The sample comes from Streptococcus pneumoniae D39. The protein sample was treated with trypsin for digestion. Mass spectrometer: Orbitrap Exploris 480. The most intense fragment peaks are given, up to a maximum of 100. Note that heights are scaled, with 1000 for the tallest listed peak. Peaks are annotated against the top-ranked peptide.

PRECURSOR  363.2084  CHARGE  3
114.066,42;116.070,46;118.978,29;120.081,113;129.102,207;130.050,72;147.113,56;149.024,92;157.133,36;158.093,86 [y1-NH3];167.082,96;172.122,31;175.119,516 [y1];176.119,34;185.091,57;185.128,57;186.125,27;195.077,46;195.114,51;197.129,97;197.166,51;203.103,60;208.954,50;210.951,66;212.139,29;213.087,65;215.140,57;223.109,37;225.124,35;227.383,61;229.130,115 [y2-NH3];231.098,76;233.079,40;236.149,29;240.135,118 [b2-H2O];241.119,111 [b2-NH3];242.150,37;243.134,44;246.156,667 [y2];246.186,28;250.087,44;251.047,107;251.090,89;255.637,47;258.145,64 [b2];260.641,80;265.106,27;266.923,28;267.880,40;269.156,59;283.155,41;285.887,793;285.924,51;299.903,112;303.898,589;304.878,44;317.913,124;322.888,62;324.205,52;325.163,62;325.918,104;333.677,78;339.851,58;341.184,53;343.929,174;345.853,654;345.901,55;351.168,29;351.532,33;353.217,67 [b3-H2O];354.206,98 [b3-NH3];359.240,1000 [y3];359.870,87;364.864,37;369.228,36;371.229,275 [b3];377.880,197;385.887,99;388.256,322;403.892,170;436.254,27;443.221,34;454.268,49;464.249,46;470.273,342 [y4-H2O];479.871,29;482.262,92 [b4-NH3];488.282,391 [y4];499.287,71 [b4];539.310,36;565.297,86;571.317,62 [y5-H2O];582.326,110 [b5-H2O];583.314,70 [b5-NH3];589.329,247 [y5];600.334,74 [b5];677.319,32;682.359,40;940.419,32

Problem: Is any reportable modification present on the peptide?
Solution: Modifications to report: none.

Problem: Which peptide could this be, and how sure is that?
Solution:
#1 KELQTELAR (99%)

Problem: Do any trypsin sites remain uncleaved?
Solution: 1 skipped, after K1.

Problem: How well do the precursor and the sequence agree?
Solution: The theoretical value, m/z 363.2084, yields a relative error of 0.0 ppm.

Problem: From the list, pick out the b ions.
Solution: b2, b3, b4 and b5.

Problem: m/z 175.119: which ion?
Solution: The peak at m/z 175.119 is the ion y1, which here means the last residue (R), charge 1+.